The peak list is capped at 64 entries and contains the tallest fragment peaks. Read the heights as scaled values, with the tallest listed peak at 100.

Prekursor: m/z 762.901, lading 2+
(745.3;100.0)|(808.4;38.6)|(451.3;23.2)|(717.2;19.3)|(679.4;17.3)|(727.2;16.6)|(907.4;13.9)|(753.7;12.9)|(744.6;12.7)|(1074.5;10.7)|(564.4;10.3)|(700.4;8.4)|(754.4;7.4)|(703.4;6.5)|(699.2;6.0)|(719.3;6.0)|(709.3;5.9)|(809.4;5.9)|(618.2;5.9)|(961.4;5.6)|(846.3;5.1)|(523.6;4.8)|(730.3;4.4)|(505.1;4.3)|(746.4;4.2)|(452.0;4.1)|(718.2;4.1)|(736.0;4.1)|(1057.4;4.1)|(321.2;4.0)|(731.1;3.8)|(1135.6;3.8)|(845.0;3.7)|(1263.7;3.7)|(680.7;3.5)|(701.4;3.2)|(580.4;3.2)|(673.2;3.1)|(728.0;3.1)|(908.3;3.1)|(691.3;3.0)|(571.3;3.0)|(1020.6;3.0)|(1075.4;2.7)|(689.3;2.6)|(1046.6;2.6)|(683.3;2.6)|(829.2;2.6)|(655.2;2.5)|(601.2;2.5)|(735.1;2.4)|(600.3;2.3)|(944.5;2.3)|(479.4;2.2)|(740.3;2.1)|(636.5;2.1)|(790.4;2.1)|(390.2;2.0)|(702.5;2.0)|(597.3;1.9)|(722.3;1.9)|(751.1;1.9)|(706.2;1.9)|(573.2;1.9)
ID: NM[+15.9949]QDLVEDLK[+304.2071]
How sure: 0.99
Chemical formula: C58[13C]7H110N14[15N]2O23S | Monoisotopic mass: 1523.7826 Da | Cleavages seen: 8 of 9 | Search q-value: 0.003 | Measured neutral mass: 1523.787 Da | Order not shown by the fragments: N1-M2
Labelled peaks: 451.3: y1, 564.4: y2, 679.4: y3, 808.4: y4, 907.4: y5, 1020.6: y6, 1135.6: y7, 1263.7: y8, 390.2: b3, 505.1: b4, 618.2: b5, 717.2: b6, 846.3: b7, 961.4: b8, 1074.5: b9, 790.4: y4-H2O, 601.2: b5-NH3, 699.2: b6-H2O, 700.4: b6-NH3, 1057.4: b9-NH3, 689.3: a6, 753.7: precursor-H2O²⁺, 701.4: b6-NH3 13C, 718.2: b6 13C, 809.4: y4 13C, 908.3: y5 13C, 1075.4: b9 13C

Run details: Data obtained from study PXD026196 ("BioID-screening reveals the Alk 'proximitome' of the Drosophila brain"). The material is from Drosophila melanogaster. Sample details: material: larval brain; extract: streptavidin pull-down of biotinylated proteins. Digestion of the proteins employed trypsin. Instrument used: Orbitrap Fusion Lumos. Fragmentation used: CID. MS2 resolution: low (0.5 m/z tolerance).